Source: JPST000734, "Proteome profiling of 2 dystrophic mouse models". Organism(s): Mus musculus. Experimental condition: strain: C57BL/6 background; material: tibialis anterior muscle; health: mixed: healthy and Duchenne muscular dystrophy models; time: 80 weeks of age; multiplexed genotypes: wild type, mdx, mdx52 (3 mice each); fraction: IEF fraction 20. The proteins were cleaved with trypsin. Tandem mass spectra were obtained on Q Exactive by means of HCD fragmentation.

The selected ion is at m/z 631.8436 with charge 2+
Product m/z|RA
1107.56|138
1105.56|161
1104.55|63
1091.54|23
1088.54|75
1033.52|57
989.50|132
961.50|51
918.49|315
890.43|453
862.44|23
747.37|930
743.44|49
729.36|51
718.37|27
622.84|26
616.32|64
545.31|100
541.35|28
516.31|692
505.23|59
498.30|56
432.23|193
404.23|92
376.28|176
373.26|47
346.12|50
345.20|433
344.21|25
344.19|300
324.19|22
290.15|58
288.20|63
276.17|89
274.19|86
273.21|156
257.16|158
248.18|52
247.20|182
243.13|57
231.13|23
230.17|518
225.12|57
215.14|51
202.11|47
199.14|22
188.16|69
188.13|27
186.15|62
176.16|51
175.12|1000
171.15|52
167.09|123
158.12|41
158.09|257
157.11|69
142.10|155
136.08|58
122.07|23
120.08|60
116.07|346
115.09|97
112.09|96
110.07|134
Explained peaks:
mz,ion
175.12,y1+ +R
274.19,y2+ +V
373.26,y3+ +V
516.31,y4+ +E[Methyl]
718.37,y6+ +SD
918.49,y8+ +SL
345.20,b1+ +[TMT6plex]-D
432.23,b2+ +S
545.31,b3+ +L
747.37,b5+ +SD
890.43,b6+ +E[Methyl]
989.50,b7+ +V
157.11,y1-H2O+
158.09,y1-NH3+
257.16,y2-NH3+
498.30,y4-H2O+
729.36,b5-H2O+
404.23,a2+
862.44,a6+
961.50,a7+
622.84,precursor-H2O++
171.15,VV-CO internal
199.14,VV internal
215.14,E[Methyl]V-CO internal
225.12,E[Methyl]V-H2O internal
243.13,E[Methyl]V internal
346.12,SDE[Methyl] internal
112.09,R-NH3 immonium
230.17,cleaved tag
Matches:
#1 [TMT6plex]-DSLSDE[Methyl]VVR (confidence 0.90)
Elemental formula: C50[13C]4H92N13[15N]O20
Monoisotopic mass: 1261.6717 Da
Mass error: +0.8 ppm
Bonds covered: 7 of 8
Protein match: Hydroxysteroid dehydrogenase-like protein 2 (Hsdl2, Q2TPA8)
Protein positions: 391-399
Organism: Mus musculus
Precursor neutral mass: 1261.673 Da
Order not fixed by the main ion series: S4-D5